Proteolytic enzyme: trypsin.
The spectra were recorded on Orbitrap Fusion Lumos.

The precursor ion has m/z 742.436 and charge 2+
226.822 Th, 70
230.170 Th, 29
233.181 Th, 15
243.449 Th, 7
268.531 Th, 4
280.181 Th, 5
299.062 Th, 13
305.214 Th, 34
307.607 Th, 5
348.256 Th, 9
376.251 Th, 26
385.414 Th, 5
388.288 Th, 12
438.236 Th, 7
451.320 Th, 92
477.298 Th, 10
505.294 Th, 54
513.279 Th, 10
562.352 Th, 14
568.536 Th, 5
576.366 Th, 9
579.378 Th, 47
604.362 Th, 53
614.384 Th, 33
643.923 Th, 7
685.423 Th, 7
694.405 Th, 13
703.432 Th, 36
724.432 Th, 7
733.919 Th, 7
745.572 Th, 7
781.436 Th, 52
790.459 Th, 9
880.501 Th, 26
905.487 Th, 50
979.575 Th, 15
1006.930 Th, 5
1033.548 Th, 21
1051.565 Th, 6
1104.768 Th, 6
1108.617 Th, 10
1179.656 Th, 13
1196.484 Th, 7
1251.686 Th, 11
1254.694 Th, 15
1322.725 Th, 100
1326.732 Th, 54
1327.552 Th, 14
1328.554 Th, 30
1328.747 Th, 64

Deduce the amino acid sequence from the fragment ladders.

The precursor m/z of 742.436 at charge 2+ translates to a neutral mass of 1482.857 Da.

We read the y series from the C-terminus, starting from water plus a proton (19.018):
y1 451.320: +432.302 = K(+304.21)
y2 579.378: +128.058 = Q
y3 694.405: +115.027 = D
y4 781.436: +87.031 = S
y5 880.501: +99.065 = V
y6 979.575: +99.074 = V
y7 1108.617: +129.042 = E
The last y ion falls 375.25 short of MH+, which corresponds to A with the terminal +304.21

For the b series, read from the N-terminus and start from a proton (1.007):
b1 376.251: +375.244 = A with the terminal +304.21
b2 505.294: +129.043 = E
b3 604.362: +99.068 = V
b4 703.432: +99.070 = V
b5 790.459: +87.027 = S
b6 905.487: +115.028 = D
b7 1033.548: +128.061 = Q
Between the last b ion and the whole peptide (MH+ - H2O): 432.31 = K(+304.21)

For the matched peptide, [TMTpro]-AEVVSDQK[TMTpro], the calculated mass is 1482.854 Da.

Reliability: 99%
Assignments: [(451.320, "y_1"), (505.294, "b_2"), (604.362, "b_3"), (781.436, "y_4"), (905.487, "b_6"), (579.378, "y_2"), (703.432, "b_4"), (305.214, "cleaved tag"), (376.251, "b_1"), (880.501, "y_5"), (1033.548, "b_7"), (979.575, "y_6"), (562.352, "y_2-NH3"), (694.405, "y_3"), (1108.617, "y_7"), (477.298, "a_2"), (348.256, "a_1"), (576.366, "a_3"), (790.459, "b_5"), (685.423, "b_4-H2O"), (733.919, "precursor-NH3(2+)")]